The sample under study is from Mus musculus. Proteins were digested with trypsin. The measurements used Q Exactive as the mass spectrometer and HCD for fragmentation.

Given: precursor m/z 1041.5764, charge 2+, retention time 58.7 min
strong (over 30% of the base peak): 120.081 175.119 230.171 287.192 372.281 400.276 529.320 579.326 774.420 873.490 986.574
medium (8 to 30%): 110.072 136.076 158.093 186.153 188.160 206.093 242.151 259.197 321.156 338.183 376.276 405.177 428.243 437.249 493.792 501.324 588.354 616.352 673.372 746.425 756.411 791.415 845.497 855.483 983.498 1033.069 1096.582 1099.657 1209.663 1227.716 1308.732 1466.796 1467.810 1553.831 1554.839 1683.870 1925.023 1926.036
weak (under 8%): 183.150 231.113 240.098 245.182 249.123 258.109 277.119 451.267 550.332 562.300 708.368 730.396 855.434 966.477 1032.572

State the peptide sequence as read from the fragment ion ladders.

The precursor, m/z 1041.5764 with charge state 2+, has neutral mass 2081.138 Da.

y ions, from the C-terminus, starting at water plus a proton (19.018):
y1 175.119: +156.101 = R
y2 338.183: +163.064 = Y
y3 451.267: +113.084 = L/I
y4 579.326: +128.059 = Q
y5 708.368: +129.042 = E
y6 855.434: +147.066 = F
y7 983.498: +128.064 = Q
y8 1096.582: +113.084 = L/I
y9 1209.663: +113.081 = L/I
y10 1308.732: +99.069 = V
y12 1466.796: +158.064 = a gap that fits A + S, or G + T (order open)
y13 1553.831: +87.035 = S
Gap from the last y ion to MH+: 528.31 = a gap that fits L/I + W, after taking off the terminal +229.16 (order open)

b series (read from the N-terminus; start 1.007, a proton):
b1 287.192: +286.185 = G with the terminal +229.16
b2 400.276: +113.084 = L/I
b3 529.320: +129.044 = E
b4 616.352: +87.032 = S
b5 673.372: +57.020 = G
b6 774.420: +101.048 = T
b7 873.490: +99.070 = V
b8 986.574: +113.084 = L/I
b9 1099.657: +113.083 = L/I
b10 1227.716: +128.059 = Q

The assignment is [TMT6plex]-GLESGTVLIQFEQLYR, and calculation gives its mass as 2081.136 Da. The ladders do not distinguish L from I.

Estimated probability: 0.99
Peak identities: 175.119 is y1 | 338.183 is y2 | 451.267 is y3 | 579.326 is y4 | 708.368 is y5 | 855.434 is y6 | 983.498 is y7 | 1096.582 is y8 | 1209.663 is y9 | 1308.732 is y10 | 1466.796 is y12 | 1553.831 is y13 | 287.192 is b1 | 400.276 is b2 | 529.320 is b3 | 616.352 is b4 | 673.372 is b5 | 774.420 is b6 | 873.490 is b7 | 986.574 is b8 | 1099.657 is b9 | 1227.716 is b10 | 158.093 is y1-NH3 | 321.156 is y2-NH3 | 562.300 is y4-NH3 | 966.477 is y7-NH3 | 756.411 is b6-H2O | 855.483 is b7-H2O | 259.197 is a1 | 372.281 is a2 | 501.324 is a3 | 588.354 is a4 | 746.425 is a6 | 845.497 is a7 | 1032.572 is precursor-H2O(2+) | 1033.069 is precursor-NH3(2+) | 240.098 is int EQ-H2O | 242.151 is int IQ | 249.123 is int FE-CO | 258.109 is int EQ | 277.119 is int FE | 405.177 is int QFE | 120.081 is immonium F | 136.076 is immonium Y | 230.171 is tag ion | 1467.810 is y12 isotope | 1554.839 is y13 isotope